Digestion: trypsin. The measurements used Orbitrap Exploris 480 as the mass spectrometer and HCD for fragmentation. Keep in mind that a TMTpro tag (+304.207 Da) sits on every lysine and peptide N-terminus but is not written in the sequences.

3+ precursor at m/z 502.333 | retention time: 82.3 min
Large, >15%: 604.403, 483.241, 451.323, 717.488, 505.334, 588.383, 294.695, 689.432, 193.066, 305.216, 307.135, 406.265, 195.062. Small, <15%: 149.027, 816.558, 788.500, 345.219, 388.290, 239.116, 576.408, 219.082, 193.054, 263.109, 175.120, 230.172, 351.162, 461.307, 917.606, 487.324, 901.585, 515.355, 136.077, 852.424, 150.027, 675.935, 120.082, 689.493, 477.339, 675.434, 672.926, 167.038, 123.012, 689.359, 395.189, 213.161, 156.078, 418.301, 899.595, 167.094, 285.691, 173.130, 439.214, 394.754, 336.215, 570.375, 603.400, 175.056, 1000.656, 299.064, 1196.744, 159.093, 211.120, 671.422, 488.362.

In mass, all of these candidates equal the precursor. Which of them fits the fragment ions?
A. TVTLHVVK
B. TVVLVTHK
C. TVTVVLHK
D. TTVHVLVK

The answer is B, TVVLVTHK.

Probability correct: 99%
Peaks accounted for: y1 at 451.323; y2 at 588.383; y2^2 at 294.695; y3 at 689.432; y3^2 at 345.219; y4 at 788.500; y4^2 at 394.754; y5 at 901.585; y6 at 1000.656; b1 at 406.265; b2 at 505.334; b3 at 604.403; b4 at 717.488; b5 at 816.558; b6 at 917.606; y2-H2O at 570.375; y3-H2O at 671.422; y3-H2O^2 at 336.215; b2-H2O at 487.324; b6-H2O at 899.595; a2 at 477.339; a3 at 576.408; a4 at 689.493; internal-TH-CO at 211.120; internal-VL at 213.161; internal-TH at 239.116; whole tag at 305.216